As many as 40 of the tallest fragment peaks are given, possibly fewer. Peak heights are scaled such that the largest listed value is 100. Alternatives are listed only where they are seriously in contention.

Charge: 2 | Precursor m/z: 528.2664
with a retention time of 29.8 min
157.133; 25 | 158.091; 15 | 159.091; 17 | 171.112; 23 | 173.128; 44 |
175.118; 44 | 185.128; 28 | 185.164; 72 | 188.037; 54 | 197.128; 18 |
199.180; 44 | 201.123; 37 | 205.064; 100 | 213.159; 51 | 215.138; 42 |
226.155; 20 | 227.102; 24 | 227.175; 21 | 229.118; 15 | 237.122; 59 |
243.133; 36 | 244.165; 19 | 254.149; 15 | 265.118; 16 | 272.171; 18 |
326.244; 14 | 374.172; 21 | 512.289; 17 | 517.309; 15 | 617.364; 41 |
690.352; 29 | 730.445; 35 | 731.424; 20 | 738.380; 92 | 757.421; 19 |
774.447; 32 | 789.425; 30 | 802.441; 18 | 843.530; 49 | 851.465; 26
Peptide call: GM[Oxidation]LPEFFAK, probability 90%
Mods: oxidation on M2; Formula: C50H74N10O13S; Theoretical neutral mass: 1054.5158 Da; Precursor error: +2.4 ppm; Residues the ladder does not order: G1-M2, P4-E5, F6-K9
Annotated peaks: 201.12 [y2-NH3] | 205.06 [b2] | 254.15 [b3-CH4SO] | 374.17 [internal PEF] | 512.29 [y4] | 738.38 [y6] | 851.47 [y7]

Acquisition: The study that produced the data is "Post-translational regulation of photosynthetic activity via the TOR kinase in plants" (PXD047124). Species: Nicotiana benthamiana. Sample details: material: leaf; treatment: biotin labelling; time: 2 h; extract: streptavidin enrichment of biotinylated proteins. Digestion of the proteins employed trypsin. The spectra come from Q Exactive, and fragmentation was by HCD.